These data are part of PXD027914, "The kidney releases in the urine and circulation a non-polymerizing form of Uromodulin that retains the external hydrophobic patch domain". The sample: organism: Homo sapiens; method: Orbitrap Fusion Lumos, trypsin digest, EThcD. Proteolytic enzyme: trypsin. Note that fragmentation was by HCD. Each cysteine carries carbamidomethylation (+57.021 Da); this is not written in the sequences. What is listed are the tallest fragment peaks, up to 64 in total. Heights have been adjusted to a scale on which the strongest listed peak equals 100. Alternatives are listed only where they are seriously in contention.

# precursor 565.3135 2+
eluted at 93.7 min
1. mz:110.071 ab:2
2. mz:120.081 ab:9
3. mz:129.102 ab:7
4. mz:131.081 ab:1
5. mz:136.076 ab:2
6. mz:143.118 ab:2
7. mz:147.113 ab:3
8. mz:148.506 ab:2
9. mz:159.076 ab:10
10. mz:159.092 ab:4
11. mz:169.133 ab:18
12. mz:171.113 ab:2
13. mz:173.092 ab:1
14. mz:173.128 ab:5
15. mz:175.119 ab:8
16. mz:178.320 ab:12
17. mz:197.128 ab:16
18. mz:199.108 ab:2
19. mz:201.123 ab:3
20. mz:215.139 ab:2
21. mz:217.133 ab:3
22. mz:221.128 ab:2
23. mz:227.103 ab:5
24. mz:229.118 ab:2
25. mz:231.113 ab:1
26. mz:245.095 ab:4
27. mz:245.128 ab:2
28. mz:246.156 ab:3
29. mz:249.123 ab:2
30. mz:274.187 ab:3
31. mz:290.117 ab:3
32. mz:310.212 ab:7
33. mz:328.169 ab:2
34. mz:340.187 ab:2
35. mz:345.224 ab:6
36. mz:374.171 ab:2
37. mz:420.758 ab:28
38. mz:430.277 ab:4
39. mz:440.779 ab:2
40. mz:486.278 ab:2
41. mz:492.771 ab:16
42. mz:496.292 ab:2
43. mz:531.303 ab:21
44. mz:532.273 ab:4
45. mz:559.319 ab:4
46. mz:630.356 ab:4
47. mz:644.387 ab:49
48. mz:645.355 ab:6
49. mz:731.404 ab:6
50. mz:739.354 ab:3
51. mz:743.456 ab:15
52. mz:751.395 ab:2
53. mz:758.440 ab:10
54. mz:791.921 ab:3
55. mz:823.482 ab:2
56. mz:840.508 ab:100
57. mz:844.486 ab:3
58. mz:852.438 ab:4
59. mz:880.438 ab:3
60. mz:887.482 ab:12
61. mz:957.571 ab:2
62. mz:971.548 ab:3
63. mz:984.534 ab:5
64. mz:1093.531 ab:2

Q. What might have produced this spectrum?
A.
#1 TGMPVLWVAR: 99%

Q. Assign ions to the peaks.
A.
175.119,y1 +R
246.156,y2 +A
345.224,y3 +V
531.303,y4 +W
644.387,y5 +L
743.456,y6 +V
840.508,y7 +P
420.758,y7 2+
971.548,y8 +M
486.278,y8 2+
159.076,b2 +TG
290.117,b3 +M
823.482,y7-NH3
131.081,a2
143.118,VA-CO internal
169.133,PV-CO internal
171.113,VA internal
197.128,PV internal
310.212,PVL internal
328.169,MPV internal
496.292,PVLW internal
159.092,W immonium
Likely interfering peptide: FPELLEEVR (2+, m/z 566.31): b2 245.128, y2 274.187, b3 374.171, y4 532.273, y5 645.355, y6 758.440, y7 887.482, y8 984.534